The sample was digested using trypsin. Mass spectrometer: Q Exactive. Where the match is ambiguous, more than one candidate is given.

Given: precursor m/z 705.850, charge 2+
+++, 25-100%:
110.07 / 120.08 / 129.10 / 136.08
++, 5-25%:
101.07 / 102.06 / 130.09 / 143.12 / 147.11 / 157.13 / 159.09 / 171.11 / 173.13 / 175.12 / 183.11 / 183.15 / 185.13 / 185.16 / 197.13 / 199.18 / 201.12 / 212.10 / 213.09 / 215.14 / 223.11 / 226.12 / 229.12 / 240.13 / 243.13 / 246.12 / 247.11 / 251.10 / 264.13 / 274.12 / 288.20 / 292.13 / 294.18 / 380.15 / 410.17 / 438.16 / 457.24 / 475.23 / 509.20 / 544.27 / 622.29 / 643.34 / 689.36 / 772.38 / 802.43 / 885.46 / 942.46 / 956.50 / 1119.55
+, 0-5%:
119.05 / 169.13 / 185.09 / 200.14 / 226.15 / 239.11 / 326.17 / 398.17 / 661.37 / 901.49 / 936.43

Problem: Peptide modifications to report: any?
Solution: No, none.

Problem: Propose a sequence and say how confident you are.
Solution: QYYALEVSYFK
Certainty: high, 99%

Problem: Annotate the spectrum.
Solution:
147.11  y1
294.18  y2
457.24  y3
544.27  y4
643.34  y5
772.38  y6
885.46  y7
956.50  y8
1119.55  y9
292.13  b2
129.10  y1-18
130.09  y1-17
274.12  b2-18
438.16  b3-17
509.20  b4-17
622.29  b5-17
936.43  b8-18
101.07  a1
264.13  a2
157.13  AL-28 internal
185.13  AL internal
201.12  EV-28 internal
215.14  LE-28 internal
223.11  SY-28 internal
229.12  EV internal
243.13  LE internal
251.10  SY internal
398.17  YYA internal
102.06  E immonium
120.08  F immonium
136.08  Y immonium

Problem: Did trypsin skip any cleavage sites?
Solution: No, none.

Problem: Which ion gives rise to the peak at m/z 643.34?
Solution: The ion observed at m/z 643.34 is y5. It represents the last 5 residues (VSYFK), charge 1+.

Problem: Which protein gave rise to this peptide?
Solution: COP9 signalosome complex subunit 5 (A0A4X1UW46), residues 309 to 319; it is shared, with other genes numbering 10.